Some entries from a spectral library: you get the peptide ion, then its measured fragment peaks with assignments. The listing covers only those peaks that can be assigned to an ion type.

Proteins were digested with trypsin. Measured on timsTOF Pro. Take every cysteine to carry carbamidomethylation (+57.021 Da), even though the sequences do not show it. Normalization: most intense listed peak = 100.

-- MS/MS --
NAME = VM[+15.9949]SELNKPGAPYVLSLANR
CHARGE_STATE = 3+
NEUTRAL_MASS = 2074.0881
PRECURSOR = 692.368
243.145 = 4% [int(NK)]; 272.136 = 7% [y2-17]
289.164 = 4% [y2]; 354.215 = 4% [int(KPGA)]
360.190 = 4% [int(PYV)]; 449.226 = 5% [b8-18(2+)]
463.185 = 5% [b4]; 473.275 = 5% [y4]
485.272 = 4% [int(ELNK)]; 516.794 = 25% [y9(2+)]
560.313 = 67% [y5]; 562.273 = 6% [b11-17(2+)]
570.786 = 11% [b11(2+)]; 652.325 = 21% [b12(2+)]
673.397 = 100% [y6]; 686.359 = 8% [prec-18(3+)]
755.441 = 4% [y7-17]; 772.471 = 51% [y7]
806.960 = 19% [y15(2+)]; 818.409 = 5% [b7]
862.480 = 6% [y16-18(2+)]; 871.471 = 7% [y16(2+)]
915.461 = 9% [b8]; 935.528 = 38% [y8]
1015.515 = 4% [a10]; 1032.580 = 81% [y9]
1043.518 = 15% [b10]; 1160.647 = 6% [y11]
1257.695 = 69% [y12]; 1385.782 = 13% [y13]
1810.991 = 12% [y17-18]; 1828.979 = 74% [y17]
1976.019 = 24% [y18]
Certainty: confident

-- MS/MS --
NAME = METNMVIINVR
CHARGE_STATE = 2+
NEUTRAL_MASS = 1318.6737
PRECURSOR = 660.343
233.091 = 2% [a2]; 261.086 = 4% [b2]
344.124 = 2% [b3-18]; 344.198 = 1% [int(MVI)]
347.136 = 5% [int(TNM)]; 362.141 = 8% [b3]
388.227 = 14% [y3]; 458.170 = 8% [b4-18]
476.178 = 11% [b4]; 501.312 = 37% [y4]
590.193 = 4% [b5-17]; 597.366 = 2% [y5-17]
607.220 = 13% [b5]; 614.395 = 100% [y5]
678.293 = 2% [a6]; 689.262 = 4% [b6-17]
706.286 = 2% [b6]; 713.463 = 87% [y6]
844.502 = 51% [y7]; 958.547 = 26% [y8]
1042.563 = 8% [y9-17]; 1059.594 = 50% [y9]
1171.609 = 3% [y10-17]; 1188.643 = 10% [y10]
Certainty: confident

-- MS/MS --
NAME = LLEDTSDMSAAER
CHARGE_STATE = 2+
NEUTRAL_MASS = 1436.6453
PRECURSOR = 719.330
227.174 = 4% [b2]; 356.216 = 16% [b3]
358.167 = 8% [y3-17]; 446.234 = 12% [y4]
471.240 = 6% [b4]; 533.265 = 29% [y5]
554.279 = 6% [b5-18]; 572.291 = 8% [b5]
597.237 = 7% [y11-18(2+)]; 653.781 = 6% [y12-18(2+)]
664.305 = 42% [y6]; 710.318 = 14% [prec-18(2+)]
779.332 = 53% [y7]; 866.364 = 100% [y8]
905.394 = 5% [b8]; 967.410 = 58% [y9]
1064.428 = 9% [y10-18]; 1082.437 = 86% [y10]
1193.466 = 8% [y11-18]; 1211.483 = 75% [y11]
1324.565 = 4% [y12]; 1325.567 = 5% [y12+i]
Certainty: confident